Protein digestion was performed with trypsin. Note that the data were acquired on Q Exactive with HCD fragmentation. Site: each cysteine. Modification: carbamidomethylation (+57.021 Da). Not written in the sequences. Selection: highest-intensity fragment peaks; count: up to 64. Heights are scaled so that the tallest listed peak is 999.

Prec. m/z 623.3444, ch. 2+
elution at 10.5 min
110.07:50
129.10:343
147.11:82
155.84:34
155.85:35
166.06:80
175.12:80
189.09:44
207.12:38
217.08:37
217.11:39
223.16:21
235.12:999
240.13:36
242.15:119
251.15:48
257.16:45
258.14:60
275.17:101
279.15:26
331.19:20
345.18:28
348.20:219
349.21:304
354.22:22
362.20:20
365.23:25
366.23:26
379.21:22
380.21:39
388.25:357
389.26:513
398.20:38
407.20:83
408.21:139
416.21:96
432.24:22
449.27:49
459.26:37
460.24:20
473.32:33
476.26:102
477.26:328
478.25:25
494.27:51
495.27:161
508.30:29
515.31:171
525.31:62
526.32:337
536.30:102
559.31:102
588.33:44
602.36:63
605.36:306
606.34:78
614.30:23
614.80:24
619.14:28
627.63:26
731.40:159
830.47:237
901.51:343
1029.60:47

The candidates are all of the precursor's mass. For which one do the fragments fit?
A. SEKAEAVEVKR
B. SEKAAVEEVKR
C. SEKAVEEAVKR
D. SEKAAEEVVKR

C; SEKAVEEAVKR.

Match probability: 99%
Annotated peaks: 175.12 (y1); 189.09 (a2); 217.08 (b2); 258.14 (b5++); 345.18 (b3); 398.20 (b4-H2O); 416.21 (b4); 473.32 (y4); 515.31 (y9++); 602.36 (y5); 731.40 (y6); 830.47 (y7); 901.51 (y8); 1029.60 (y9)